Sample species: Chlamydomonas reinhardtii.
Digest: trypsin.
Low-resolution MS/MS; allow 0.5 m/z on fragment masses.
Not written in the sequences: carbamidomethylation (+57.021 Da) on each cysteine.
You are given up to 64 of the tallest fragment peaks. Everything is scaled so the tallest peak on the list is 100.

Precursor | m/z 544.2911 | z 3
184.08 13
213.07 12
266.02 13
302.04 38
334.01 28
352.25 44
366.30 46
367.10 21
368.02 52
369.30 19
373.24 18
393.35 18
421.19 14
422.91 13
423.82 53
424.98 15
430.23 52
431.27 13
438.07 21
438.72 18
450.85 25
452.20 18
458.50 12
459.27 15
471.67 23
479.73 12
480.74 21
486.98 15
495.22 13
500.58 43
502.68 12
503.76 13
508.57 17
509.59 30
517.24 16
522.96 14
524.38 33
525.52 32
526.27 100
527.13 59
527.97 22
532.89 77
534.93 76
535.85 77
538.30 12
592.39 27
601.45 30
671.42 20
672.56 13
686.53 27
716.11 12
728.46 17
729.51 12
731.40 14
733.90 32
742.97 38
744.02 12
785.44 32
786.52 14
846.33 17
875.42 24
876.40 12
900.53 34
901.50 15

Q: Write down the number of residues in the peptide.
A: Residue count: 15.

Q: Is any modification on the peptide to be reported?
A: Yes, list oxidation on M4.

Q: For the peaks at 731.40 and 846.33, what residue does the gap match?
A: They sit 114.93 apart, and that matches aspartate (D) (residue mass 115.03).

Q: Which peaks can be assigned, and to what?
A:
  373.24 y3 +LLK
  430.23 y4 +G
  671.42 y6 +QL
  728.46 y7 +G
  785.44 y8 +G
  393.35 y8++
  900.53 y9 +D
  450.85 y9++
  731.40 b6
  366.30 b6++
  846.33 b7 +D
  423.82 b7++
  452.20 b8++ +G
  480.74 b9++ +G
  601.45 b11++ +QL
  686.53 b13++ +GL
  742.97 b14++ +L
  431.27 y4 13C
  786.52 y8 13C
  901.50 y9 13C

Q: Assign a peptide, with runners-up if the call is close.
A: GLHM[Oxidation]LYDGGQLGLLK
Match probability: 99%
Alternative assignments: none close

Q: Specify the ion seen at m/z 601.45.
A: m/z 601.45 is identified as b11++, representing the first 11 residues (GLHMLYDGGQL), charge 2+.

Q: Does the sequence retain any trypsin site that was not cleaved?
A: No missed cleavages.

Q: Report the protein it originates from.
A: Large ribosomal subunit protein uL15/eL18 domain-containing protein (CHLRE_11g476800v5, A0A2K3D8F3), residues 158 to 172.